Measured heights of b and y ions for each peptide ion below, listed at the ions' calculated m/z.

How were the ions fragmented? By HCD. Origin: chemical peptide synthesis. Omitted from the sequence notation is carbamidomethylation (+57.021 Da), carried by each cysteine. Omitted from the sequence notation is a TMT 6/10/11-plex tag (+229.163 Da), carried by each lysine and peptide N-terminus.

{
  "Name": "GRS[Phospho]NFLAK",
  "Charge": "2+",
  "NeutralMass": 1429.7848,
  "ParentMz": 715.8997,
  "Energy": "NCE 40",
  "mz": [287.19, 376.28, 443.29, 447.31, 560.40, 707.47, 821.51],
  "intensity": [140, 999, 460, 400, 220, 100, 220],
  "annotation": ["b1", "y1", "b2", "y2", "y3", "y4", "y5"]
}

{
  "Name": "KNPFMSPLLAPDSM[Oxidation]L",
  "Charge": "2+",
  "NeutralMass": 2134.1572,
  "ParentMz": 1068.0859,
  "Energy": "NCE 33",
  "mz": [279.14, 366.17, 481.20, 578.25, 587.43, 630.86, 649.29, 687.40, 701.47, 743.95, 762.37, 779.47, 798.52, 885.50, 929.02, 945.59, 972.51, 1002.54, 1076.63, 1163.66, 1260.72, 1373.80, 1486.89, 1557.92],
  "intensity": [110, 150, 20, 999, 150, 40, 270, 829, 250, 759, 10, 639, 20, 70, 30, 90, 30, 20, 200, 290, 10, 160, 230, 270],
  "annotation": ["y2", "y3", "y4", "y5", "b1", "b7(2+)", "y6", "b8(2+)", "b2", "b9(2+)", "y7", "b10(2+)", "b3", "b12(2+)", "b13(2+)", "b4", "y9", "b14(2+)", "b5", "b6", "b7", "b8", "b9", "b10"]
}

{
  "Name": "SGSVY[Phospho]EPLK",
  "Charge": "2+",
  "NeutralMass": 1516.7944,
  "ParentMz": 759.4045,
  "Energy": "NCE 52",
  "mz": [317.20, 358.23, 374.22, 376.28, 461.26, 489.36, 560.32, 586.41, 803.35, 932.40],
  "intensity": [460, 20, 410, 739, 999, 120, 440, 310, 70, 20],
  "annotation": ["b1", "y4(2+)", "b2", "y1", "b3", "y2", "b4", "y3", "b5", "b6"]
}